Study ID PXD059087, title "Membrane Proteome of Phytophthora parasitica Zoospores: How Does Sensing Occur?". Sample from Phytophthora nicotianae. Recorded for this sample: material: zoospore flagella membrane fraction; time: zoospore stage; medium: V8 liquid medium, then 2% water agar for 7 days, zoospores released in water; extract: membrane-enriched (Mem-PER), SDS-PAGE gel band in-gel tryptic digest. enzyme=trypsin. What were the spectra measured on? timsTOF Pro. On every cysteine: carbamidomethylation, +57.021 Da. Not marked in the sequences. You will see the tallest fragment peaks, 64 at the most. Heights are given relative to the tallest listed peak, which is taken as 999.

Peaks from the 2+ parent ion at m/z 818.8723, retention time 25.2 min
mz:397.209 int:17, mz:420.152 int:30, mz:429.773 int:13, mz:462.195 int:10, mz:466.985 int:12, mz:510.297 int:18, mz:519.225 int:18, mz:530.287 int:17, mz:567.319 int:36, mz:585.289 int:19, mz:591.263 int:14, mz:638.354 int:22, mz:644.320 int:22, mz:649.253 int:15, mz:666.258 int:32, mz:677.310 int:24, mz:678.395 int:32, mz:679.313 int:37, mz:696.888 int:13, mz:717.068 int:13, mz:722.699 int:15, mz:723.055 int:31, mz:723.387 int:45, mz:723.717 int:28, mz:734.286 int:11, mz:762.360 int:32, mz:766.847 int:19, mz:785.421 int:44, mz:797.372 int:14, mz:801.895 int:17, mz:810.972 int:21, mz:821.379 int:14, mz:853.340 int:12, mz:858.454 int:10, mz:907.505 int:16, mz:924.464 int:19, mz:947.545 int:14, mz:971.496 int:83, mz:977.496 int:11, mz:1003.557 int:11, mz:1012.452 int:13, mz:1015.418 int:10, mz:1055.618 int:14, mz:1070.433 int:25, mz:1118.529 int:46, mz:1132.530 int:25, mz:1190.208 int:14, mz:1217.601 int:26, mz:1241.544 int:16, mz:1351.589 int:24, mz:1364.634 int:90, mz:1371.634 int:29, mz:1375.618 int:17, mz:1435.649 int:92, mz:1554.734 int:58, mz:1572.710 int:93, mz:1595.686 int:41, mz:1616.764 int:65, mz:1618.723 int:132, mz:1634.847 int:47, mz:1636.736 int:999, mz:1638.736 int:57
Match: NSAM[+15.9949]VM[+15.9949]GEFAGLYSK
Confidence: almost certain, 99%
Modified residues: oxidation on M4 and oxidation on M6; Chemical formula: C70H109N17O24S2; Precursor error: +1.7 ppm; Bond coverage: 10 of 14; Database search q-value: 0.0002; Observed mass: 1635.730 Da; Stretches of unproven order: N1-S2, G7-E8, Y13-K15
Peak assignments:
mz:397.209 int:17 y3, mz:420.152 int:30 b4, mz:429.773 int:13 n/a, mz:462.195 int:10 n/a, mz:466.985 int:12 n/a, mz:510.297 int:18 y4, mz:519.225 int:18 b5, mz:530.287 int:17 n/a, mz:567.319 int:36 y5, mz:585.289 int:19 n/a, mz:591.263 int:14 n/a, mz:638.354 int:22 y6, mz:644.320 int:22 n/a, mz:649.253 int:15 n/a, mz:666.258 int:32 b6, mz:677.310 int:24 n/a, mz:678.395 int:32 n/a, mz:679.313 int:37 n/a, mz:696.888 int:13 n/a, mz:717.068 int:13 n/a, mz:722.699 int:15 n/a, mz:723.055 int:31 n/a, mz:723.387 int:45 n/a, mz:723.717 int:28 n/a, mz:734.286 int:11 n/a, mz:762.360 int:32 n/a, mz:766.847 int:19 n/a, mz:785.421 int:44 y7, mz:797.372 int:14 n/a, mz:801.895 int:17 n/a, mz:810.972 int:21 n/a, mz:821.379 int:14 n/a, mz:853.340 int:12 n/a, mz:858.454 int:10 n/a, mz:907.505 int:16 n/a, mz:924.464 int:19 n/a, mz:947.545 int:14 n/a, mz:971.496 int:83 y9, mz:977.496 int:11 n/a, mz:1003.557 int:11 n/a, mz:1012.452 int:13 n/a, mz:1015.418 int:10 n/a, mz:1055.618 int:14 n/a, mz:1070.433 int:25 b10, mz:1118.529 int:46 y10, mz:1132.530 int:25 n/a, mz:1190.208 int:14 n/a, mz:1217.601 int:26 y11, mz:1241.544 int:16 n/a, mz:1351.589 int:24 n/a, mz:1364.634 int:90 y12, mz:1371.634 int:29 n/a, mz:1375.618 int:17 n/a, mz:1435.649 int:92 y13, mz:1554.734 int:58 n/a, mz:1572.710 int:93 n/a, mz:1595.686 int:41 n/a, mz:1616.764 int:65 n/a, mz:1618.723 int:132 n/a, mz:1634.847 int:47 n/a, mz:1636.736 int:999 precursor, mz:1638.736 int:57 n/a